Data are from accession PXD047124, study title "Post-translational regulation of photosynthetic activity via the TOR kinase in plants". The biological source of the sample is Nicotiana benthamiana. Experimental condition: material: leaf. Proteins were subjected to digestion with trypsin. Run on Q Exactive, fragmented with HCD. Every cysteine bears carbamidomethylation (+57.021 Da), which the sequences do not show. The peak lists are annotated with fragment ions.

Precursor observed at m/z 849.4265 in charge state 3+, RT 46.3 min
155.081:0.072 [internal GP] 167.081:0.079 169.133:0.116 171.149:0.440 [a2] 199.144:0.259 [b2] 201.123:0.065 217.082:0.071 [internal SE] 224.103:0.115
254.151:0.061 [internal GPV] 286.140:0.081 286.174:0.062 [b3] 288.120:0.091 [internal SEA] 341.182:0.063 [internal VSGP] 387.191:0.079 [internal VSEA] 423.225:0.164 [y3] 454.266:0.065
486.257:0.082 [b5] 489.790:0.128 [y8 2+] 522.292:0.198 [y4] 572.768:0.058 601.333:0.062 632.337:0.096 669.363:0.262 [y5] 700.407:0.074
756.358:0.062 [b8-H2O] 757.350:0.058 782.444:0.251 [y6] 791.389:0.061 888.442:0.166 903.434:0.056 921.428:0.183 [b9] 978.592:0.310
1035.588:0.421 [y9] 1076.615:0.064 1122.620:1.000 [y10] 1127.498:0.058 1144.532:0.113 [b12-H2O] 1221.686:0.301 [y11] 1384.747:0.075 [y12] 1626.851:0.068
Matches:
  VVSEASSNFGPSYVSGPVLFVFEK | 90%
Mods: none
Monoisotopic mass: 2545.2741 Da
Precursor mass error: -6.4 ppm
Intensity explained: 73%
Neutral mass: 2545.258 Da
Stretches of unproven order: E4-A5, S6-F9, G10-S12, P17-V18, F22-K24